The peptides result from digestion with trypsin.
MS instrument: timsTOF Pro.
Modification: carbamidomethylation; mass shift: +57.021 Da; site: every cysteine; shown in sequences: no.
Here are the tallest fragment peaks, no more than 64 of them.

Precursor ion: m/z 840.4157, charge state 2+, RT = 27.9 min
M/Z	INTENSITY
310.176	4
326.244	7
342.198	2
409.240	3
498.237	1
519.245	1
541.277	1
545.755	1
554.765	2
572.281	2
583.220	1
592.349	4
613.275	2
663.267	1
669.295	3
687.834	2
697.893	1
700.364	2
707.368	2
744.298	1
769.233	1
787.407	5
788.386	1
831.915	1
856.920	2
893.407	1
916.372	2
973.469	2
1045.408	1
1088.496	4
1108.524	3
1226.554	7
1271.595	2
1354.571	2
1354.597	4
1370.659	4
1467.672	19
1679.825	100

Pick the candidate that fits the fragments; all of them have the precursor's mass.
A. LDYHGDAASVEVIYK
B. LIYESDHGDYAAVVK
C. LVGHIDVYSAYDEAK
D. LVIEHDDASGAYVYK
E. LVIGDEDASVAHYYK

Pick D, LVIEHDDASGAYVYK. Matching b and y ions: 2 for A, 0 for B, 1 for C, 17 for D and 5 for E.

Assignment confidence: confident
Fragment assignments:
ion	m/z
y2	310.176
y3	409.240
y6	700.364
y7	787.407
y9	973.469
y10	1088.496
y11^2	613.275
y12	1354.597
y13	1467.672
b3	326.244
b5	592.349
b6	707.368
b10^2	519.245
b11	1108.524
b11^2	554.765
b12	1271.595
b13	1370.659
y12-NH3^2	669.295
b11-H2O^2	545.755
parent-NH3^2	831.915
parent	1679.825